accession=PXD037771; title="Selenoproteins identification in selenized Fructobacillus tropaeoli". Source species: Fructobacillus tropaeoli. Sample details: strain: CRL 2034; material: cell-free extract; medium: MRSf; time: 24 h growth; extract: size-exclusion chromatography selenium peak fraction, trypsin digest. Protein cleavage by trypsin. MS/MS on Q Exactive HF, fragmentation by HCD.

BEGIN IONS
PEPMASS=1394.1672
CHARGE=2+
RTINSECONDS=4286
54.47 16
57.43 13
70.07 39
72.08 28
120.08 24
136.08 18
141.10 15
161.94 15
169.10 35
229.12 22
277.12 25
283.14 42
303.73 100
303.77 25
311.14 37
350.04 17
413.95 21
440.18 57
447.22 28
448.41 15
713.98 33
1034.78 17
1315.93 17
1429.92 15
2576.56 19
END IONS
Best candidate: YFEVEPAPAFGFSPDAEYPIINGEK
Confidence: tentative, 60%
Precursor neutral mass: 2786.320 Da
Annotated peaks: 70.07 is imm P, 72.08 is imm V, 120.08 is imm F, 136.08 is imm Y, 283.14 is a2, 311.14 is b2, 440.18 is b3, 447.22 is y4